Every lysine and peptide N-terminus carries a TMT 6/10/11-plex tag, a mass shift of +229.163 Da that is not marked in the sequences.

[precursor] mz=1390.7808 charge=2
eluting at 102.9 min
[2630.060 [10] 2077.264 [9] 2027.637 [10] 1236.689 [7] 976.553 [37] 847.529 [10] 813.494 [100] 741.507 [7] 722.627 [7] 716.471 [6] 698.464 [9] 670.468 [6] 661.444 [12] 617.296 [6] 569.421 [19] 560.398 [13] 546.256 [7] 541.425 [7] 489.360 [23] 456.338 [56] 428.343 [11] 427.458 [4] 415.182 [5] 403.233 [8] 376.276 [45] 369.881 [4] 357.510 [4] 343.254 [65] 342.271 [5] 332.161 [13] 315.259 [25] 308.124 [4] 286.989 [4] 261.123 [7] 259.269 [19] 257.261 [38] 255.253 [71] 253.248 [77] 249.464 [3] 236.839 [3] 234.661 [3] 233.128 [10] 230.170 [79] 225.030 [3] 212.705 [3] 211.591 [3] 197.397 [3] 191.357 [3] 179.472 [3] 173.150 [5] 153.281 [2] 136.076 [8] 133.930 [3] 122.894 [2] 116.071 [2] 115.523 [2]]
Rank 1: LLIEDYPYAVDGLEIWTAIK 99%
PTMs: only the fixed ones; Elemental formula: C127[13C]8H208N24[15N]2O36; Monoisotopic mass: 2779.5454 Da; Precursor mass error: +0.6 ppm; Backbone bonds with an ion: 11 of 19; Observed mass: 2779.547 Da
Peak identities:
y1 376.276
y2 489.360
y3 560.398
y4 661.444
y5 847.529
b1 343.254
b2 456.338
b3 569.421
b4 698.464
b5 813.494
b6 976.553
a1 315.259
a2 428.343
a3 541.425
a4 670.468
YP-CO internal 233.128
YP internal 261.123
PYA internal 332.161
DGLE internal 415.182
PYAVD internal 546.256
imm(Y) 136.076
tag ion 230.170

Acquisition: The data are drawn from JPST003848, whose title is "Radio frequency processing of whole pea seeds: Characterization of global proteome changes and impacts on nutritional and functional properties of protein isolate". The sample was taken from Lathyrus oleraceus subsp. oleraceus. The sample: material: seed protein isolate. Proteins were cut into peptides with trypsin. Spectra from Q Exactive.